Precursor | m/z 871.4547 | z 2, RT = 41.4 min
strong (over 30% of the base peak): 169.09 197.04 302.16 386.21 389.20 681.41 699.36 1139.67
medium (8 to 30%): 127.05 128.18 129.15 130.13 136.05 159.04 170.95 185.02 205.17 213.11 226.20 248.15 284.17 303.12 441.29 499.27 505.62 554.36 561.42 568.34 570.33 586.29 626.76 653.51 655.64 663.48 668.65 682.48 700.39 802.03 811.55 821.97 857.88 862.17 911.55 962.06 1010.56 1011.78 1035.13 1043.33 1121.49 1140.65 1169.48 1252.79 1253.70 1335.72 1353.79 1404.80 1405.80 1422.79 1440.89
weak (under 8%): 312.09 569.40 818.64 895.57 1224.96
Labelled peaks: y2 at 205.17, y3 at 302.16, y4 at 389.20, b3 at 386.21, b4 at 499.27, b5 at 586.29, b6 at 699.36, b8 at 911.55, b9 at 1010.56, b10 at 1139.67, b11 at 1252.79, b12 at 1353.79, b13 at 1440.89, y3-H2O at 284.17, b5-H2O at 568.34, b6-H2O at 681.41, b10-H2O at 1121.49, b12-H2O at 1335.72, b13-H2O at 1422.79, b5-H2O isotope at 569.40, b6-H2O isotope at 682.48, b6 isotope at 700.39, b10 isotope at 1140.65, b11 isotope at 1253.70
Rank 1: TFHLSLPDVELTSPVS (almost certain)
Formula: C79H124N18O26
Calculated mass: 1740.8934 Da
Precursor mass error: +0.8 ppm
Explained intensity: 52%
Bond coverage: 11 of 15
Protein match: Periaxin (Prx, O55103)
Location: 1205-1220
Species: Mus musculus
Cleavage: one end was not made by the enzyme
Residues the ladder does not order: T1-H3, P7-D8, V15-S16

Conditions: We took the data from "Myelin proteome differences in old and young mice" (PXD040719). Sampled organism(s): Mus musculus. Sample conditions: strain: C57BL/6J; material: sciatic nerve myelin fraction (pooled nerves); extract: myelin isolated by sucrose gradient ultracentrifugation. The digestion used trypsin. Mass spectrometer Orbitrap Fusion Lumos, fragmentation HCD. Fragments were measured at unit resolution, so match them within 0.5 m/z.